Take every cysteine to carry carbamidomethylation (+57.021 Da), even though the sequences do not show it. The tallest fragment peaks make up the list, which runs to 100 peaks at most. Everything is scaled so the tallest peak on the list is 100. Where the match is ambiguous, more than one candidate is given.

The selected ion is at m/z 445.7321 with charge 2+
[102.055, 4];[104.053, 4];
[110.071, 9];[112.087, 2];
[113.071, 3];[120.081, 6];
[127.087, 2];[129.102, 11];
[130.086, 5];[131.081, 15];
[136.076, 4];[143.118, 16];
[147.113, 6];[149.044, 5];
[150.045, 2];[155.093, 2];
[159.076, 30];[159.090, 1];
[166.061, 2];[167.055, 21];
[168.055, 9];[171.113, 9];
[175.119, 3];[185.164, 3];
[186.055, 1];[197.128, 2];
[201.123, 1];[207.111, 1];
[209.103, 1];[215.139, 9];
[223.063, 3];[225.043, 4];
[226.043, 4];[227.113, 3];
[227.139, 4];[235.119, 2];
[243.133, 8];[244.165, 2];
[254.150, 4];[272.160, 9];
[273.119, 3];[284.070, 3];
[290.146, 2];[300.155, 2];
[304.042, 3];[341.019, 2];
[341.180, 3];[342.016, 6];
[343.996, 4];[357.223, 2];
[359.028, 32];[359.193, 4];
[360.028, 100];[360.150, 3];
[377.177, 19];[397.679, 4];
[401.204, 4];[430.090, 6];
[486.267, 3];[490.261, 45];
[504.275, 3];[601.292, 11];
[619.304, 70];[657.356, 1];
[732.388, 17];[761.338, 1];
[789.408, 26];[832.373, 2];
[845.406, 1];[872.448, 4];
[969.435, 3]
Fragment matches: {"290.146": "y2 +RD", "377.177": "y3 +S", "490.261": "y4 +L", "619.304": "y5 +E", "732.388": "y6 +L", "789.408": "y7 +G", "159.076": "b2 +TG", "272.160": "b3 +L", "401.204": "b4 +E", "273.119": "y2-NH3", "360.150": "y3-NH3", "601.292": "y5-H2O", "254.150": "b3-H2O", "131.081": "a2", "244.165": "a3", "143.118": "internal-GL-CO", "171.113": "internal-GL", "201.123": "internal-LS", "215.139": "internal-LE-CO", "243.133": "internal-LE", "300.155": "internal-GLE", "357.223": "internal-LSR", "486.267": "internal-ELSR", "102.055": "imm. E", "112.087": "imm. R-NH3"}
Candidate: TGLELSRD, near certain, 99%
PTMs: none
Monoisotopic mass: 889.4505 Da
Share of listed intensity explained: 51%
Bonds covered: 6 of 7
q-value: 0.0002
Protein match: Phospholipid transfer protein (PLTP, P55058)
Location: 127-134
Species: Homo sapiens
Peptide ends: one end was not made by the enzyme
Residues whose order the peaks leave open: R7-D8

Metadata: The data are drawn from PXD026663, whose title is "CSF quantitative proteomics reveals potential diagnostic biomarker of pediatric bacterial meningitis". Sample from Homo sapiens. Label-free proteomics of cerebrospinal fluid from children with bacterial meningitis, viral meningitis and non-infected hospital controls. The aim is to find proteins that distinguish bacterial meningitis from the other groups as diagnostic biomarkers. Recorded for this sample: material: cerebrospinal fluid. The digest was prepared with trypsin. The instrument was Q Exactive. Processing: isotope clusters collapsed and converted to charge 1; other peaks left as measured.